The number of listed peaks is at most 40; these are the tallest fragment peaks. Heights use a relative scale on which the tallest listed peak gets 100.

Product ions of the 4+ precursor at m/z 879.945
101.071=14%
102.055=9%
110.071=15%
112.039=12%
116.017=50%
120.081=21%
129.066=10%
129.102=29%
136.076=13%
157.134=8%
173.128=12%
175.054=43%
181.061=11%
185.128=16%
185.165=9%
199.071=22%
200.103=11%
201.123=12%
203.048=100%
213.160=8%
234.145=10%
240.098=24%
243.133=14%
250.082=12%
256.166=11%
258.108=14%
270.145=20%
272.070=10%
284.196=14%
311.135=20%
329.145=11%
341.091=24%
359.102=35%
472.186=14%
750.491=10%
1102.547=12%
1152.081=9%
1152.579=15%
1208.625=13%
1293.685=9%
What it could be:
  [Acetyl]-C[Carbamidomethyl]SSLEQALAVLVTTFHKYSC[Carbamidomethyl]QEGDKFKLSK: possible, 60%
Precursor neutral mass: 3515.751 Da
Assignments: 234.145 is y2; 750.491 is y6; 1102.547 is y18²⁺; 1152.081 is y19²⁺; 1208.625 is y20²⁺; 1293.685 is y22²⁺; 203.048 is b1; 129.102 is y1-H2O; 272.070 is b2-H2O; 359.102 is b3-H2O; 472.186 is b4-H2O; 175.054 is a1; 157.134 is internal AL-CO; 173.128 is internal SL-CO; 185.128 is internal AL; 185.165 is internal VL-CO; 200.103 is internal QA; 201.123 is internal SL; 213.160 is internal VL; 240.098 is internal EQ-H2O; 243.133 is internal LE; 256.166 is internal ALA; 258.108 is internal EQ; 284.196 is internal LAV; 311.135 is internal EQA-H2O; 329.145 is internal EQA; 101.071 is Q immonium; 102.055 is E immonium; 110.071 is H immonium; 120.081 is F immonium; 136.076 is Y immonium; 1152.579 is y19²⁺ isotope

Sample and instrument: The sample under study is from Homo sapiens. Precursor fragmentation: HCD.